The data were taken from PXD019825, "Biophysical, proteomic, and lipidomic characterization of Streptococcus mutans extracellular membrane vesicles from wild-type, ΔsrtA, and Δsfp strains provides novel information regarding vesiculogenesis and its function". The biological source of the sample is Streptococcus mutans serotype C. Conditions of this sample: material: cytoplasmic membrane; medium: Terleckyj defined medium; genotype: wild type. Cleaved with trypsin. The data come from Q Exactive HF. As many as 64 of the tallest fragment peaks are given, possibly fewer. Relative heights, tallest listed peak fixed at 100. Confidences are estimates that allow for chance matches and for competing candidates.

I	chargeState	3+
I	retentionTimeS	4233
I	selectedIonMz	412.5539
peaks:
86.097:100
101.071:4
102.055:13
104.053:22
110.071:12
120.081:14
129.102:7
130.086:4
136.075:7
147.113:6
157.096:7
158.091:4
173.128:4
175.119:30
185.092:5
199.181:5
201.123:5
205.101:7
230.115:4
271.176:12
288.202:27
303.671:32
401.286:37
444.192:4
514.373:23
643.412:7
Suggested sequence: TMQTMEIILR, secure, 99%
Theoretical neutral mass: 1234.6414 Da
Mass error: -1.2 ppm
Explained intensity: 74%
Backbone bonds with an ion: 5 of 9
Neutral mass: 1234.640 Da
Order not fixed by the main ion series: T1-M5
Marked peaks: [(175.119, "y(1)"), (288.202, "y(2)"), (401.286, "y(3)"), (514.373, "y(4)"), (643.412, "y(5)"), (158.091, "y(1)-NH3"), (271.176, "y(2)-NH3"), (444.192, "b(4)-H2O"), (205.101, "a(2)"), (230.115, "int(QT)"), (86.097, "immonium L/I"), (101.071, "immonium Q"), (102.055, "immonium E"), (104.053, "immonium M")]